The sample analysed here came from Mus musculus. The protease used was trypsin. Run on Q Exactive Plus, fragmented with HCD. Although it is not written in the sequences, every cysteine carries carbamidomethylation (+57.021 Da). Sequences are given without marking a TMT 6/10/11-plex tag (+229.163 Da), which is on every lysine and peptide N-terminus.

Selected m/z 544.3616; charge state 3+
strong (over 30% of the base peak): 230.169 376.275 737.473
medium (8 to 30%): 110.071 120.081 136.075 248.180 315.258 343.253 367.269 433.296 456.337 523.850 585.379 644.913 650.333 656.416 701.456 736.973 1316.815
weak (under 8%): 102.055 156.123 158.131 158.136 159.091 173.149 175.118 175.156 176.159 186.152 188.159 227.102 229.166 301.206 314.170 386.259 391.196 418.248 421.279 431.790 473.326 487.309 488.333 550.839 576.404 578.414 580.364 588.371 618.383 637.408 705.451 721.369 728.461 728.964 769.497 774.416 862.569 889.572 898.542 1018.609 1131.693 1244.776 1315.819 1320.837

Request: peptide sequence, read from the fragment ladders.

The 3+ precursor at m/z 544.3616 corresponds to a neutral mass of 1630.063 Da.

The b-ion series, read from the N-terminus, with a start of 1.007 (one proton):
b1 343.253: +342.246 = L/I with the terminal +229.16
b2 456.337: +113.084 = L/I
b3 585.379: +129.042 = E
b4 656.416: +71.037 = A
b5 769.497: +113.081 = L/I
b6 898.542: +129.045 = E
End of the b ladder to MH+ - H2O: 714.52 = tentatively K(+229.16) + K(+229.16)

Together the steps give LLEALE<714.52>, with each open stretch written as its mass. Mass does not tell L from I, so L stands for either.

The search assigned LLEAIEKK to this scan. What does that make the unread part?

K[+229.1629]K[+229.1629] weighs 714.516, for the gap of 714.52.
Whole peptide: calculated 1630.064 Da, measured 1630.063.

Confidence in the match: 99%
Ion assignments:
  102.055 immonium E
  230.169 whole tag
  314.170 internal LEA
  315.258 a1
  343.253 b1
  367.269 y2 2+
  376.275 y1
  431.790 y3 2+
  456.337 b2
  488.333 y4 2+
  523.850 y5 2+
  585.379 b3
  588.371 y6 2+
  644.913 y7 2+
  656.416 b4
  769.497 b5
  862.569 y3
  898.542 b6